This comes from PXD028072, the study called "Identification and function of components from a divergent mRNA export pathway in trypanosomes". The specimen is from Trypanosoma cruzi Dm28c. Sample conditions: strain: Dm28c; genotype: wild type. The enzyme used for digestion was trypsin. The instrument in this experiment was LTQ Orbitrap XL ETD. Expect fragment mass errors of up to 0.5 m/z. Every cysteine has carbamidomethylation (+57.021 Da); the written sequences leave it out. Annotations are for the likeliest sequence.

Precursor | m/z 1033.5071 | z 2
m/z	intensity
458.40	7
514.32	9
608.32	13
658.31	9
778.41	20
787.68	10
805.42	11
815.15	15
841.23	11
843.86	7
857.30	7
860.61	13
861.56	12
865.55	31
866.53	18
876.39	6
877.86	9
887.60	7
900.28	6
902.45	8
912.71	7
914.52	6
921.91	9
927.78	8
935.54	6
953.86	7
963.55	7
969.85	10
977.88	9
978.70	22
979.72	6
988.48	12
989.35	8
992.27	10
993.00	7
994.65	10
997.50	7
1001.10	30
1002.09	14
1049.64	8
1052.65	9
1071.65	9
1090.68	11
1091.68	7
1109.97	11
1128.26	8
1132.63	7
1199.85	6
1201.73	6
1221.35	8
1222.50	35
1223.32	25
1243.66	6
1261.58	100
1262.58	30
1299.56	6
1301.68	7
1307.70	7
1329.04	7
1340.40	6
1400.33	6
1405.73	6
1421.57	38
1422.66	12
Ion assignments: 514.32 [b(5)-H2O], 608.32 [y(5)], 778.41 [y(7)], 805.42 [b(7)], 865.55 [y(8)], 866.53 [y(8) 13C], 902.45 [b(8)], 927.78 [y(17)++], 978.70 [y(9)], 979.72 [y(9) 13C], 1049.64 [y(10)], 1201.73 [b(11)], 1243.66 [y(12)-H2O], 1261.58 [y(12)], 1262.58 [y(12) 13C], 1421.57 [y(13)], 1422.66 [y(13) 13C]
Proposed sequence: IVFGDLCPDALSGLNSMTR (almost certain)
Modified residues: only the fixed ones
Formula: C88H144N24O29S2
Precursor error: +1.2 ppm
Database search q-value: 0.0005
Source protein: AAA+ ATPase domain-containing protein (TCDM_04102, V5DIG4)
Taxon: Trypanosoma cruzi
Precursor neutral mass: 2065.000 Da